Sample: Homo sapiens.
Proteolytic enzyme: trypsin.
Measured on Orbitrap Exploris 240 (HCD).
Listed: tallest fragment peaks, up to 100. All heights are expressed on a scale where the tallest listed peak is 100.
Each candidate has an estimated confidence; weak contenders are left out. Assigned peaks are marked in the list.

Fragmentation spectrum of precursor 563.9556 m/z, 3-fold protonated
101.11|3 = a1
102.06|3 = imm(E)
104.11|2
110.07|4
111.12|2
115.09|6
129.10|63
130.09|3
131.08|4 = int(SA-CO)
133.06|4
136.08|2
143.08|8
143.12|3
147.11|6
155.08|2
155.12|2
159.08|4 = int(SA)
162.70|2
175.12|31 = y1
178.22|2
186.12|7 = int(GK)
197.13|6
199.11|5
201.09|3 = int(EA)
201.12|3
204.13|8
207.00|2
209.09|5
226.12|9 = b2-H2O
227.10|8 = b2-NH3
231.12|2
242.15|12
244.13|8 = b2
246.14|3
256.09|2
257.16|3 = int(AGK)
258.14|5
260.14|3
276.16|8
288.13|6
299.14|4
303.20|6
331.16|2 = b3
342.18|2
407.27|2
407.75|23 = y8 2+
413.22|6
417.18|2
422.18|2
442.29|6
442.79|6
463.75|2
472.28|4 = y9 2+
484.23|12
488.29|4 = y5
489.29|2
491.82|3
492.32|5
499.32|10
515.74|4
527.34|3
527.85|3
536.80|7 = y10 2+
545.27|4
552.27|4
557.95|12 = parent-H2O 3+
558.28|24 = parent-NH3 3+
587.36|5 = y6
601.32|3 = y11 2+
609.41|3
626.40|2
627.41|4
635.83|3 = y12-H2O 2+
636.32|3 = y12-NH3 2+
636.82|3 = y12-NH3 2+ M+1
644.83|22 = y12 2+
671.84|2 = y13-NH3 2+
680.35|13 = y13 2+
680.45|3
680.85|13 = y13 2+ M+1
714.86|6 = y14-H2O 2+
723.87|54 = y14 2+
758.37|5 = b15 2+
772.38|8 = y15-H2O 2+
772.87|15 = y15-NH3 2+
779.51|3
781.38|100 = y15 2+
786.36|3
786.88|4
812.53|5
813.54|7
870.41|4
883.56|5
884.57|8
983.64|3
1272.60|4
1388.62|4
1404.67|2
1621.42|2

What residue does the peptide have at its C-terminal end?
The residue is arginine (R).

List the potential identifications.
KDSASEEEARVGAGKR
Reliability: 0.99

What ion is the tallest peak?
At m/z 781.38: y15 2+, corresponding to the last 15 residues (DSASEEEARVGAGKR), charge 2+.

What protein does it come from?
Cell growth-regulating nucleolar protein (LYAR, Q9NX58), residues 256 to 271.